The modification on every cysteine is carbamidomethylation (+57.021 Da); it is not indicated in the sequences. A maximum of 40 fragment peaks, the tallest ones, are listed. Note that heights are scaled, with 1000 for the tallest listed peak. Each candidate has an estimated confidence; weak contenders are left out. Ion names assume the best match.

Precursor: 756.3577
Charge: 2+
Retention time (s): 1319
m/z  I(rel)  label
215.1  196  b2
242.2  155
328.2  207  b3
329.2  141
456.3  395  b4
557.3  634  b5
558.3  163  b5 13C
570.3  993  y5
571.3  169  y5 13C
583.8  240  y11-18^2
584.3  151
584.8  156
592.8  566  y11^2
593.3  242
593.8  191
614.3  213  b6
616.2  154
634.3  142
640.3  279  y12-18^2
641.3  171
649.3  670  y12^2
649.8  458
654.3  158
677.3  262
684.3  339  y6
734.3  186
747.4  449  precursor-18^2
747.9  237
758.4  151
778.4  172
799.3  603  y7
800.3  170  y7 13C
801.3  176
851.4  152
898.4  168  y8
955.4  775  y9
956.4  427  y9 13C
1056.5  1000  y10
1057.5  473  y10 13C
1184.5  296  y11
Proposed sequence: DVIQTGVDNPGHPY (confidence 99%)
PTMs: none; Chemical formula: C66H98N18O23; Neutral mass: 1510.701 Da; Specificity: one end was not made by the enzyme

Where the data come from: The sample analysed here came from Homo sapiens. Sample details: material: neural retina; clinical group: healthy (no visual impairment). For digestion, chymotrypsin was used. The mass spectrometer was timsTOF Pro 2. Expect fragment mass errors of up to 0.5 m/z.